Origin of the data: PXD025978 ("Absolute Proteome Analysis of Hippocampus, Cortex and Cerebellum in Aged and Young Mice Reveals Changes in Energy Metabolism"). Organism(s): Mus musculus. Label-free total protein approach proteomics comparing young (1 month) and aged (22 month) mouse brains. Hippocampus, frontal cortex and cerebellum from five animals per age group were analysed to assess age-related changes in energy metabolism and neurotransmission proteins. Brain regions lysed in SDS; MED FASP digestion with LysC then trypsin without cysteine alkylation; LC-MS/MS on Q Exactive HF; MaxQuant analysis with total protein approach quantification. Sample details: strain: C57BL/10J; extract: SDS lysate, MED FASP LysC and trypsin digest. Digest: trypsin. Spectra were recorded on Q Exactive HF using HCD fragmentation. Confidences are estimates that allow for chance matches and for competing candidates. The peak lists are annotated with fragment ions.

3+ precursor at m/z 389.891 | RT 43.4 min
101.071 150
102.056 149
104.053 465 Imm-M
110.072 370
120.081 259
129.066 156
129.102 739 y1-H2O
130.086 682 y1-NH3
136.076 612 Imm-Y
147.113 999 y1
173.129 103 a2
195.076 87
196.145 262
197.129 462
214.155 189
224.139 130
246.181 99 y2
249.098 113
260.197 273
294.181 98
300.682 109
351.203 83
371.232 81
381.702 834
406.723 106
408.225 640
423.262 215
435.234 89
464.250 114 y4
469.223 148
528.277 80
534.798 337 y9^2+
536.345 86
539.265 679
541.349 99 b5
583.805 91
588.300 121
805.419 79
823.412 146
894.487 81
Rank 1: VTRIAYSMVK
Estimated probability: 0.99
Not ruled out: none close
Formula: C52H90N14O14S | Calculated monoisotopic mass: 1166.6482 Da | Bonds covered: 5 of 9 | From protein: Mitochondrial inner membrane m-AAA protease component paraplegin (Spg7, Q3ULF4) | Taxon: Mus musculus | Order taken from the database: T2-A5, S7-M8